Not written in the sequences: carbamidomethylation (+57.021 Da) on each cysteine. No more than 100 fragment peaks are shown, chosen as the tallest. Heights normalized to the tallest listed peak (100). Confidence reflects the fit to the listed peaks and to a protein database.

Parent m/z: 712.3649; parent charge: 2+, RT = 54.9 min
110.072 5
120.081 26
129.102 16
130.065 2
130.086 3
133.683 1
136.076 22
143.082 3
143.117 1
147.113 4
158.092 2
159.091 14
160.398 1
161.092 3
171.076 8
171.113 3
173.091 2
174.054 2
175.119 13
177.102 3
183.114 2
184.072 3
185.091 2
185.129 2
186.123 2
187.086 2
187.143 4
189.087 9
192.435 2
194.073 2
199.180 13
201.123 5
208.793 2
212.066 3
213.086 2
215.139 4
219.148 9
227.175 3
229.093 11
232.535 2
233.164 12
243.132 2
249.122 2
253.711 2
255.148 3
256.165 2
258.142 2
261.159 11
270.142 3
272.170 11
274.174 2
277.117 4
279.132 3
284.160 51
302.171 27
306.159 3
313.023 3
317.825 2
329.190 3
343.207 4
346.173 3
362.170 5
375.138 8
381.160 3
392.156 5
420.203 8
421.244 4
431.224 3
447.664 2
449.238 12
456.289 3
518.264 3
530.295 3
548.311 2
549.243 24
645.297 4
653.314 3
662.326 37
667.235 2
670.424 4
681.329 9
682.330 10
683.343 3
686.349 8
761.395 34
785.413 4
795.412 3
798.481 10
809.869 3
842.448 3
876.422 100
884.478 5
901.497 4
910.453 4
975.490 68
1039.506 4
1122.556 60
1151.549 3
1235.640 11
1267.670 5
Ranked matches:
1) STLFVDVLENMR [very high, 99%]
Matched intensity: 64%; Protein: Protocadherin Fat 4 (FAT4, Q6V0I7); Organism: Homo sapiens; Observed mass: 1422.715 Da; Stretches of unproven order: S1-T2
Explained peaks: 120.08 imm(F), 158.09 y1-NH3, 161.09 a2, 171.08 b2-H2O, 175.12 y1, 187.14 int TL-CO, 189.09 b2, 215.14 int TL, 233.16 int LF-CO, 243.13 int LE, 261.16 int LF, 274.17 a3, 284.16 b3-H2O, 302.17 b3, 306.16 y2, 362.17 int FVD, 420.20 y3, 421.24 a4, 431.22 b4-H2O, 449.24 b4, 530.30 b5-H2O, 548.31 b5, 549.24 y4, 645.30 y5-NH3, 662.33 y5, 761.40 y6, 876.42 y7, 975.49 y8, 1122.56 y9, 1235.64 y10

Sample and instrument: The analysed material came from Homo sapiens. Proteins were proteolysed with trypsin. Dissociation method: HCD.